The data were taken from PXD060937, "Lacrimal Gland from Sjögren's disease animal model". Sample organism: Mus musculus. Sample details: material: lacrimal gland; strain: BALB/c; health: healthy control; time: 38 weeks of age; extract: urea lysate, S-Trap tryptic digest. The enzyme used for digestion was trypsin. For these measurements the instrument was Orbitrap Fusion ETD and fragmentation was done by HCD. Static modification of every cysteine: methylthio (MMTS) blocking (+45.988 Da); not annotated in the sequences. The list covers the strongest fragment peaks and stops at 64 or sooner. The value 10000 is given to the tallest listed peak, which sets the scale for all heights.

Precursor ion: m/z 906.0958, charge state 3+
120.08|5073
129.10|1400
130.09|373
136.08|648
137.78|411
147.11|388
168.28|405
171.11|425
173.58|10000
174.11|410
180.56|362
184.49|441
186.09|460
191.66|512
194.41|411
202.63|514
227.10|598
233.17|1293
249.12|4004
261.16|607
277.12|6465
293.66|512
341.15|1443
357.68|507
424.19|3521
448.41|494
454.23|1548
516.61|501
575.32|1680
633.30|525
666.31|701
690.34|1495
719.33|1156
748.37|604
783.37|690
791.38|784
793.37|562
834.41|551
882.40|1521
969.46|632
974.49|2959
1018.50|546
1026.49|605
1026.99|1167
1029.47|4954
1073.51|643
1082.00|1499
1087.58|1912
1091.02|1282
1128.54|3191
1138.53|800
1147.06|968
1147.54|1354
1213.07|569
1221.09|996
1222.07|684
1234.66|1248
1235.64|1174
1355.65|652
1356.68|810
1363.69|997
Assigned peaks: 147.11 -> y(1); 575.32 -> y(5); 690.34 -> y(6); 974.49 -> y(9); 1087.58 -> y(10); 1234.66 -> y(11); 1363.69 -> y(12); 1026.49 -> y(19) 2+; 1147.06 -> y(21) 2+; 277.12 -> b(2); 424.19 -> b(3); 129.10 -> y(1)-H2O; 130.09 -> y(1)-NH3; 1082.00 -> y(20)-NH3 2+; 1138.53 -> y(21)-NH3 2+; 249.12 -> a(2); 171.11 -> int(LG); 233.17 -> int(FI-CO); 261.16 -> int(FI); 120.08 -> F immonium; 1026.99 -> y(19) 2+ isotope
Best candidate: FEFIQDESGGDKEFLGNLDNNSLK (strong, 90%)
Modifications: none; Elemental formula: C119H178N30O43; Calculated monoisotopic mass: 2715.2664 Da; Mass error: -0.3 ppm; Bonds covered: 10 of 23; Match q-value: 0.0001; Protein match: Lactadherin (Mfge8, P21956); Location: 247-270; Observed mass: 2715.266 Da